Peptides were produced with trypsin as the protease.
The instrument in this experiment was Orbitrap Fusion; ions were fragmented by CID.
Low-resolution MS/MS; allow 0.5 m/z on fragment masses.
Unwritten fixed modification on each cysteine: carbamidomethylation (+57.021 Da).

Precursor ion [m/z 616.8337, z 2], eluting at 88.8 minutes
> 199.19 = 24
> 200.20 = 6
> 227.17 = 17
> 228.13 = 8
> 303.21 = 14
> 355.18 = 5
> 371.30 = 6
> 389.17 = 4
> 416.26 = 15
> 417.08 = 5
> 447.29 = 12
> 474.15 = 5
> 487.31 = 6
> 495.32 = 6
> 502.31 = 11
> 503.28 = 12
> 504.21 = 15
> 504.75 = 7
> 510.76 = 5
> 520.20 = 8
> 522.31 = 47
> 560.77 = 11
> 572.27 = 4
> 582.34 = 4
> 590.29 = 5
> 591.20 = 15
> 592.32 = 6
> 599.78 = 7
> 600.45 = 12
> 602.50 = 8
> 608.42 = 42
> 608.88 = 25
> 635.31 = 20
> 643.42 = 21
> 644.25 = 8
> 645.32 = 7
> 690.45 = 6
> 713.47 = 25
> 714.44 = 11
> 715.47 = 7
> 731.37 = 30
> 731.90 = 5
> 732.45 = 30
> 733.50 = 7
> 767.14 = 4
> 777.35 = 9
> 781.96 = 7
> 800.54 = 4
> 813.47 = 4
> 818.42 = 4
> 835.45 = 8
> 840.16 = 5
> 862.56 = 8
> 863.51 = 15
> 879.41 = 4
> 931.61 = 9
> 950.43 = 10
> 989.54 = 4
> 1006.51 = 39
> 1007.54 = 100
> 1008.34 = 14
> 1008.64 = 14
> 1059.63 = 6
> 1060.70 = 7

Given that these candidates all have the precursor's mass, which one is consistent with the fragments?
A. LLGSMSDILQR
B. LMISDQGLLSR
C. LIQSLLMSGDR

Answer: A
Looking at matched b and y ions, we get 11 for A, 1 for B and 5 for C.

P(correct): 0.99
Identified fragments:
199.19 → a2
227.17 → b2
303.21 → y2
371.30 → b4
416.26 → y3
417.08 → y3 13C
502.31 → b5
504.21 → y9(2+)
560.77 → y10(2+)
713.47 → y6-H2O
714.44 → y6-H2O 13C
731.37 → y6
862.56 → y7
989.54 → y9-NH3
1006.51 → y9